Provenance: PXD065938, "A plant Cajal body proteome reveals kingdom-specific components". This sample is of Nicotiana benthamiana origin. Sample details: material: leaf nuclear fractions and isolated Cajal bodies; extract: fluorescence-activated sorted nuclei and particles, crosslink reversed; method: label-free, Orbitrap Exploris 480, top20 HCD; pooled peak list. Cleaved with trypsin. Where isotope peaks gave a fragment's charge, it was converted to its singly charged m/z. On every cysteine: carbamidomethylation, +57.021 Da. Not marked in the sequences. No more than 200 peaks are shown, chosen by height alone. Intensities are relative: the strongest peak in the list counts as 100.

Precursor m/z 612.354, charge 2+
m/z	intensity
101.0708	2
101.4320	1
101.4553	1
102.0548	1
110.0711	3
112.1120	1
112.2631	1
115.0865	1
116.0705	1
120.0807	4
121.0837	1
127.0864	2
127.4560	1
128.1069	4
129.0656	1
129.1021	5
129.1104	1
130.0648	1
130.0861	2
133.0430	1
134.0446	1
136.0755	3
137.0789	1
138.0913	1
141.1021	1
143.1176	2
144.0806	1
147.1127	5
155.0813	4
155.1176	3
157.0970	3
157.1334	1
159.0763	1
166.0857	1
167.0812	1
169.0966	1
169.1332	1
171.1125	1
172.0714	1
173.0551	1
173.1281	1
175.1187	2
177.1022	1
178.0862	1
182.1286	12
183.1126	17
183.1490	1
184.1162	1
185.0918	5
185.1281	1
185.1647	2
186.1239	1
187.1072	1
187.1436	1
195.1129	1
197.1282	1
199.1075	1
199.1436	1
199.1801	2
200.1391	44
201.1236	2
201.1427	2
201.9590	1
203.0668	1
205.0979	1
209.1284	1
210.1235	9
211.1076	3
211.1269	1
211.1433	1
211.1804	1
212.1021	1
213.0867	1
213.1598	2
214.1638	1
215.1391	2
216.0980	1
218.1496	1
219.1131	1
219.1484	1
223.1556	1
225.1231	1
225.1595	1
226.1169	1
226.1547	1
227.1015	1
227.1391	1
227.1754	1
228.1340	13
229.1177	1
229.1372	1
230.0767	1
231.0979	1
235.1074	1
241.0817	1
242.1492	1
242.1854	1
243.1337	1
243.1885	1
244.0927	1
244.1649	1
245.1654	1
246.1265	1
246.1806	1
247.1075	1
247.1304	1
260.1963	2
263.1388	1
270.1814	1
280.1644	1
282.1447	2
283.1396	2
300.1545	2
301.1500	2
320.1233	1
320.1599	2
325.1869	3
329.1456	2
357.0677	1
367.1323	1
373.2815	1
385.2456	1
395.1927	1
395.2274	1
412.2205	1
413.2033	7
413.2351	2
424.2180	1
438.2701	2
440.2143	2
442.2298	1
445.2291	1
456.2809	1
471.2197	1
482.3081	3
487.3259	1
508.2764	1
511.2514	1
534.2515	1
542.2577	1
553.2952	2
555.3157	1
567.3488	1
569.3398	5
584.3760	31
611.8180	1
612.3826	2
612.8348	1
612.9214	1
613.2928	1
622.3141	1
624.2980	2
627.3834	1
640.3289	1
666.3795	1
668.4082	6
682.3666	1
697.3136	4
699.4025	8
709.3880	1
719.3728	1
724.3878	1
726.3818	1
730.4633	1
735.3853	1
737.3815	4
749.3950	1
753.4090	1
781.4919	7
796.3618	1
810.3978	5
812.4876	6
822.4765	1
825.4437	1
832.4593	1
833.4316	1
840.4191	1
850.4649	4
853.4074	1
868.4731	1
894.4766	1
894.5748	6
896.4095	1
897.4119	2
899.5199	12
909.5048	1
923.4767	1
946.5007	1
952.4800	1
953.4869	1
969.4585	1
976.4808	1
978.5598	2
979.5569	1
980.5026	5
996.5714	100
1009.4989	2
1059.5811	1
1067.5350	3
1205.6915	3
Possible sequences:
- QVPSIDPNLLK (prob. 99%)
Formula: C55H94N14O17
Matched intensity: 65%
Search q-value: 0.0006
Precursor neutral mass: 1222.693 Da
Residues the ladder does not order: Q1-V2
Labelled peaks: y9 (996.5714), a2 (200.1391), y5 (584.3760), internal SI-18 (183.1126), b2 (228.1340), y8 (899.5199), b2-18 (210.1235), y6 (699.4025), internal PSID (413.2033), y7 (812.4876), internal PS (185.0918), y1 (147.1127), y1-18 (129.1021), b7 (737.3815), b2-17 (211.1076), internal PS-28 (157.0970), b3 (325.1869), y1-17 (130.0861), a2 13C (201.1427), y9-18 (978.5598), internal LL-28 (199.1801), internal PNLL (438.2701), internal PSIDPN (624.2980), internal IDPN (440.2143), y2 (260.1963), internal SI (201.1236), a1 (101.0708), internal LL (227.1754), y9-18 13C (979.5569), internal VP-28 (169.1332), internal VP (197.1282), b6-18 (622.3141), internal SI-28 (173.1281), internal PN (212.1021), y5-17 (567.3488), b7-18 (719.3728), internal PS-18 (167.0812), y2-18 (242.1854), b2 13C (229.1372), a7 (709.3880), internal SI-18 13C (184.1162), y3 (373.2815), b4-17 (395.1927), b9-18 (946.5007), b6 (640.3289), b4 (412.2205), internal DP (213.0867), b2-18 13C (211.1269), internal ID (229.1177), b10-18 (1059.5811), y4 (487.3259), y2-18 13C (243.1885), b5-17 (508.2764)